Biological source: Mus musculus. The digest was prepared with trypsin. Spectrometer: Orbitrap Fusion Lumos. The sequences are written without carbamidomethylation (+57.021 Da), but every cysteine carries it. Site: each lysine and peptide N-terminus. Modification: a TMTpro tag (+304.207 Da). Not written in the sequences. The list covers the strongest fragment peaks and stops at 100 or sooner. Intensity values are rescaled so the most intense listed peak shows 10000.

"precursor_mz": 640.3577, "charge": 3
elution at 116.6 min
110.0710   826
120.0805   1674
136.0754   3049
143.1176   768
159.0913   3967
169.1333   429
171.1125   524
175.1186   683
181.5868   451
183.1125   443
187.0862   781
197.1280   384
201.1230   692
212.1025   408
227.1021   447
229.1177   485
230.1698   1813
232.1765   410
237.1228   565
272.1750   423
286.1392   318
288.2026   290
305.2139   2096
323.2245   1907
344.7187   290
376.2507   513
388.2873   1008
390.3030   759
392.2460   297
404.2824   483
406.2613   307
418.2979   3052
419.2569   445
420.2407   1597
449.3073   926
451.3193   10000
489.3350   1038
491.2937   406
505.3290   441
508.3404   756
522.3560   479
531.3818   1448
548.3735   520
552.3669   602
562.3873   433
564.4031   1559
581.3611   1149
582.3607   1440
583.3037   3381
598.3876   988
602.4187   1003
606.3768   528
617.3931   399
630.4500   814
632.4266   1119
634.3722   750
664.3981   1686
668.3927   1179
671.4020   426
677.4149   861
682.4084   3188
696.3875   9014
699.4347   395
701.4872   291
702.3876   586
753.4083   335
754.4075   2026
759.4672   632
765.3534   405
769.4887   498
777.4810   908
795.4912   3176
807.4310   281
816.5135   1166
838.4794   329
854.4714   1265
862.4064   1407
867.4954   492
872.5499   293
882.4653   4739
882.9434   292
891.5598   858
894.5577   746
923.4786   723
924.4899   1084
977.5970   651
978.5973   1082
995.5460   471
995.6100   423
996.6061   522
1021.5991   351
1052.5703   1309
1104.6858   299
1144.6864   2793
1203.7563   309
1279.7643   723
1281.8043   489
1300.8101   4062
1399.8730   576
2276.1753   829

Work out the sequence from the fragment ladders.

A precursor at m/z 640.3577 with charge 3+ means a neutral mass of 1918.051 Da.

y series | from C-terminus | start H2O + H+ (19.018):
y1 451.3193: +432.3015 = K(+304.21)
y2 582.3607: +131.0414 = M
y4 754.4075: +172.0468 = possibly D + G (order not shown)
y5 867.4954: +113.0879 = L/I
Spacing between the final y ion and MH+: 1051.56 = a gap, left open

b series | from N-terminus | start H+ (1.007):
b1 420.2407: +419.2334 = D with the terminal +304.21
b2 583.3037: +163.0630 = Y
b3 696.3875: +113.0838 = L/I
b4 882.4653: +186.0778 = W
b5 995.5460: +113.0807 = L/I
b6 1052.5703: +57.0243 = G

These steps get as far as DYLWLGL<gap 172.0468>MK, leaving the gaps open. Leu and Ile weigh the same, so both are written L.

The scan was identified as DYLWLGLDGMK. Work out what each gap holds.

172.0468: DG, 172.048 by calculation
The whole peptide comes to 1918.052 Da, against 1918.051 measured.

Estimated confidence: confident
Fragment ions: 136.0754 [Y immonium]; 159.0913 [W immonium]; 286.1392 [internal GLD]; 305.2139 [intact tag]; 392.2460 [a1]; 420.2407 [b1]; 451.3193 [y1]; 582.3607 [y2]; 583.3037 [b2]; 668.3927 [a3]; 696.3875 [b3]; 754.4075 [y4]; 854.4714 [a4]; 867.4954 [y5]; 882.4653 [b4]; 995.5460 [b5]; 1052.5703 [b6]